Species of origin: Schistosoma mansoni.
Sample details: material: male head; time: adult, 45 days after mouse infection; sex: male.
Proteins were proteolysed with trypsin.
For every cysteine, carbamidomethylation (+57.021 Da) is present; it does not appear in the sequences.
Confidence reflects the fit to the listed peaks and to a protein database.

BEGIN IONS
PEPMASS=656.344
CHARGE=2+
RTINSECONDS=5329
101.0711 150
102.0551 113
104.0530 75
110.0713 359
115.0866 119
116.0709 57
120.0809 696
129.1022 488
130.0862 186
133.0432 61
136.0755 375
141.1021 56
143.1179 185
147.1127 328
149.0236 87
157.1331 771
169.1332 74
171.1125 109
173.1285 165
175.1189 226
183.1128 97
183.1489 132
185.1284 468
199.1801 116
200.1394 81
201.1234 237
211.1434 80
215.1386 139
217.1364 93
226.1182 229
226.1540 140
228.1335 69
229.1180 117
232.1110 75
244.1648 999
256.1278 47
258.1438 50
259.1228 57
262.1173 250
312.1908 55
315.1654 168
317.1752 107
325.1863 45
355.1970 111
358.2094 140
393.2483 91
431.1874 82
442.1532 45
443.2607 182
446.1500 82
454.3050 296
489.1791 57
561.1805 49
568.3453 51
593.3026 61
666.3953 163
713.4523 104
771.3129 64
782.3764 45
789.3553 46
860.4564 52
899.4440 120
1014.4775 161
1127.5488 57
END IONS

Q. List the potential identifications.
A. ALLDTNDDPIPK
Posterior probability: 99%

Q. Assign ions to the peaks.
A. 244.16 y2, 157.13 a2, 129.10 y1-18, 185.13 b2, 147.11 y1, 454.31 y4, 130.09 y1-17, 1014.48 y9, 226.15 y2-18, 899.44 y8, 446.15 internal DTND, 1127.55 y10, 442.15 internal NDDP

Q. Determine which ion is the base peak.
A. The peak at m/z 244.1648 comes from y2, that is, the last 2 residues (PK), charge 1+.

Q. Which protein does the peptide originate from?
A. Thimet oligopeptidase (M03 family) (A0A5K4EBQ3), residues 574 to 585 (shared; other genes: 2).

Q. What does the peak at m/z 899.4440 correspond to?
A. m/z 899.4440 = y8; the last 8 residues (TNDDPIPK), charge 1+.

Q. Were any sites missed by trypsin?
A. None were missed.